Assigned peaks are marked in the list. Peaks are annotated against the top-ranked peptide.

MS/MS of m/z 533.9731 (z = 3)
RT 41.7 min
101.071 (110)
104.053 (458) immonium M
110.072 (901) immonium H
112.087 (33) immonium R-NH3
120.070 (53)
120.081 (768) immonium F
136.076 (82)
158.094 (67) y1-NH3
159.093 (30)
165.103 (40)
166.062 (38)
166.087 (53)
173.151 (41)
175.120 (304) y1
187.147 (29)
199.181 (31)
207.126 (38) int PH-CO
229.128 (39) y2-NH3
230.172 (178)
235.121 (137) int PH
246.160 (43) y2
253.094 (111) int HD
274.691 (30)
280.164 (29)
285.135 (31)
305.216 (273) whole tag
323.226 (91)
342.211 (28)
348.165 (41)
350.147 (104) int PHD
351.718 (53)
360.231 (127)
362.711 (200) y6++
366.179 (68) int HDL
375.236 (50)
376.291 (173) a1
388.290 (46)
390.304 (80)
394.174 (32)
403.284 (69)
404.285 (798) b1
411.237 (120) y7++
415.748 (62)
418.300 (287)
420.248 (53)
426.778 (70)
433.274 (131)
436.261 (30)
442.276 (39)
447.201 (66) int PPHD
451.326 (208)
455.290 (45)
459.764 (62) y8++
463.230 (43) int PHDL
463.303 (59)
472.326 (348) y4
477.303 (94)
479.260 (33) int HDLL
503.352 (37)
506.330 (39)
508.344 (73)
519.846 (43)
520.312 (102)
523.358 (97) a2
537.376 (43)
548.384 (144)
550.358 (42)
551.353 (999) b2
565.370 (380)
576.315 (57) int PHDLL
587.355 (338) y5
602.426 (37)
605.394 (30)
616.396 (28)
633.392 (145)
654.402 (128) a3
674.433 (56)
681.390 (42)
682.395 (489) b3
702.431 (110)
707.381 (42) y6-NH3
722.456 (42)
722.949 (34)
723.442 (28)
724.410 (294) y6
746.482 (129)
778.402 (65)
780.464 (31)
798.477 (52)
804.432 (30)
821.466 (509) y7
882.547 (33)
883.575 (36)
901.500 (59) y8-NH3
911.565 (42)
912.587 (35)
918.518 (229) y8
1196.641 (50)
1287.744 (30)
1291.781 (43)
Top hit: [+304.2071]-VFMPPHDLLAR (near certain, 99%)
PTMs: a TMTpro tag on the N-terminus; Calculated monoisotopic mass: 1598.8928 Da; Matched intensity: 65%; Backbone bonds with an ion: 9 of 10; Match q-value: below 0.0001; From protein: RasGEF domain family, member 1A (Rasgef1a, A0A0N4SVR5); Order not fixed by the main ion series: none

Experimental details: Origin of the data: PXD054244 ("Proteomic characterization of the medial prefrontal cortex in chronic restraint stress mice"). Organism(s): Mus musculus. Sample details: material: medial prefrontal cortex. Enzymatic digestion was performed using trypsin. Note that the instrument was Orbitrap Fusion Lumos.